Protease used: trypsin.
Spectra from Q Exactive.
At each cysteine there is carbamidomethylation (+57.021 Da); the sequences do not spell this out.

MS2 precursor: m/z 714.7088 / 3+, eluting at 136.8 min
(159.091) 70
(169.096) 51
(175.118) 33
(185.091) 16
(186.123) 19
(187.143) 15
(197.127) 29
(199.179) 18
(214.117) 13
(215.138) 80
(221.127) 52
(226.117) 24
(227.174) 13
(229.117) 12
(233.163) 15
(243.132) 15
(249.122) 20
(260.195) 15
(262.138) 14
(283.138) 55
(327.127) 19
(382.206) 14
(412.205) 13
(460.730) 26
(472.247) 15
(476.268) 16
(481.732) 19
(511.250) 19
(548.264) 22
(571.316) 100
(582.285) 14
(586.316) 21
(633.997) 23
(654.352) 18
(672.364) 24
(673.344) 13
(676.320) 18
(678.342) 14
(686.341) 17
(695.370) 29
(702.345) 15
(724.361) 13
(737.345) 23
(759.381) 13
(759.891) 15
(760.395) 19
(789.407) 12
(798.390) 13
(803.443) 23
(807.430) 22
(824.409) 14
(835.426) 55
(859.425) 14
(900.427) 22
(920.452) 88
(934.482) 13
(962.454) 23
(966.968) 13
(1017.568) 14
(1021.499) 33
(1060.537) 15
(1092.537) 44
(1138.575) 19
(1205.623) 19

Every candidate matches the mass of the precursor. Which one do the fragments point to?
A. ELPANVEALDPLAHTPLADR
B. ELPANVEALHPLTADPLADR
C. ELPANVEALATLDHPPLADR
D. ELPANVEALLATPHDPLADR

The peptide is ELPANVEALLATPHDPLADR (D). Ion matches (b and y): 8 for A, 9 for B, 9 for C and 14 for D.

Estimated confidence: very strong, 99%
Peak annotations: y1 (175.118), a2 (215.138), b2 (243.132), PAN internal (283.138), PANV internal (382.206), y7^2 (412.205), y8^2 (460.730), y9^2 (511.250), y5 (571.316), PANVEA internal (582.285), y18^3 (633.997), y6 (686.341), y13^2 (695.370), y14^2 (759.891), y14^2 M+1 (760.395), b8 (824.409), y8 (920.452), y9 (1021.499), y10 (1092.537), y11 (1205.623)